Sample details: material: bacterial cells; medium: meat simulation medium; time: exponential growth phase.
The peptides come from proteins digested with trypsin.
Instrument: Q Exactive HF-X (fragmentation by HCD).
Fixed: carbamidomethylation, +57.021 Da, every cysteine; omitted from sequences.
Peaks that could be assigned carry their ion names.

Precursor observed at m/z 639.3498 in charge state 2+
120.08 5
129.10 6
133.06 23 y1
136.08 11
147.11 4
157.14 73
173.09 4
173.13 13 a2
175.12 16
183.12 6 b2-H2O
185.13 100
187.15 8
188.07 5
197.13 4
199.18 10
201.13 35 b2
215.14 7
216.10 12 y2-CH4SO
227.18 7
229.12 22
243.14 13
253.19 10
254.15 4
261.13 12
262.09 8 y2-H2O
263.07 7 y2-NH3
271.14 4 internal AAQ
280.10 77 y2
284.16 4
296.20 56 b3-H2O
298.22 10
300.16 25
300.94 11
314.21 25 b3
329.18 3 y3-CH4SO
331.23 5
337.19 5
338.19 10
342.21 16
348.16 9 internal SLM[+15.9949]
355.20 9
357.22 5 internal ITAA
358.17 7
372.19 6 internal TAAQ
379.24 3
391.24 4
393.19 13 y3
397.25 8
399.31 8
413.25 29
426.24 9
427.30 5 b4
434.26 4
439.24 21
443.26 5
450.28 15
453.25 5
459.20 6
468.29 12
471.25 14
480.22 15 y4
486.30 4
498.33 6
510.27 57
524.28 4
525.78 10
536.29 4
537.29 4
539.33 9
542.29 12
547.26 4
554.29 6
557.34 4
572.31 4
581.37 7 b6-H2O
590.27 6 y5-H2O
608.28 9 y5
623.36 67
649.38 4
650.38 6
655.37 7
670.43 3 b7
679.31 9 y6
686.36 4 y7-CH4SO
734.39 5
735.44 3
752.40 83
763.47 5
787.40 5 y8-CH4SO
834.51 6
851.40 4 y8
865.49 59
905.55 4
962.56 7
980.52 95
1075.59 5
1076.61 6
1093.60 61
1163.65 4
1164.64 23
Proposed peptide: LSIITAAQSLM[+15.9949]N 0.99
Modifications: oxidation on M11 | Mass error: +12.0 ppm | Matched intensity: 24% | Bonds covered: 9 of 11 | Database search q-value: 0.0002 | Stretches of unproven order: L1-S2, T5-A6
Another precursor seems to contribute: LALDLEIATYR, 2+, precursor 639.37. Ions: 175.12 y1, 185.13 b2, 298.22 b3, 338.19 y2, 413.25 b4, 439.24 y3, 510.27 y4, 623.36 y5, 655.37 b6, 752.40 y6, 865.49 y7, 980.52 y8, 1093.60 y9, 1164.64 y10